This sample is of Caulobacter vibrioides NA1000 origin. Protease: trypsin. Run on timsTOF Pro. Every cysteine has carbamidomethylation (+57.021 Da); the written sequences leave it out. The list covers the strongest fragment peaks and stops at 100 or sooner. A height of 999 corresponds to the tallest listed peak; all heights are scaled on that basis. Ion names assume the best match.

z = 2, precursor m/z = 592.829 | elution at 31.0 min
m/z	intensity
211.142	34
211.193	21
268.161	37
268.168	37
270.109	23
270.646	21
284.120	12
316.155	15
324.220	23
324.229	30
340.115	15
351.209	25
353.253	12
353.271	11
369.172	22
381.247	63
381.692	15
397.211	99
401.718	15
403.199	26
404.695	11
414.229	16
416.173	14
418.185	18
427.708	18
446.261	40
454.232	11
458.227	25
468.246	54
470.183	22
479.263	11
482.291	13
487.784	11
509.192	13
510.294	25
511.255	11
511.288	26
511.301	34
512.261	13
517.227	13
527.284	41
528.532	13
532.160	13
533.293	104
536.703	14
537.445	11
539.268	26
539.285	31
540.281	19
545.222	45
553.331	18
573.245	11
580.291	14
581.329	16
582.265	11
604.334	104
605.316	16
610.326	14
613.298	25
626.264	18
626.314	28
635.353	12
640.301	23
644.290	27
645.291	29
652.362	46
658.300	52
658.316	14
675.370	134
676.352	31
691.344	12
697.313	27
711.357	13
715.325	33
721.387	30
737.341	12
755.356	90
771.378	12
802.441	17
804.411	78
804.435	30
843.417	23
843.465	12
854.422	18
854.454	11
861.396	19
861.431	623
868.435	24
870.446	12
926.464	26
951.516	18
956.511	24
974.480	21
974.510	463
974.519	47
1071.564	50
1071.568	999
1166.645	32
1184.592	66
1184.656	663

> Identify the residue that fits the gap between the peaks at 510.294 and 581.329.
The gap equals 71.035 and corresponds to alanine (A), which has a residue mass of 71.037.

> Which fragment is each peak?
y11 1071.568; p 1184.656; y9 861.431; y7 675.370; y6 604.334; y5 533.293; PLGE internal 397.211; y8 804.411; b4 381.247; PLGEA internal 468.246; y10 974.519; b7 652.362; y11-H2O++ 527.284; y4 446.261; PLG internal 268.168; b2 211.142; PLGEAA internal 539.285; b3 324.229; b8-H2O 721.387; b5 510.294; b9 868.435; y10-H2O 956.511; y9-H2O 843.417; a6 553.331; b6 581.329; a4 353.253

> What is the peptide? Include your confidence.
1. LPLGEAASEVAK: 99%

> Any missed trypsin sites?
None were missed.

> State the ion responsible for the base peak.
The signal at m/z 1071.568 corresponds to y11, namely the last 11 residues (PLGEAASEVAK), charge 1+.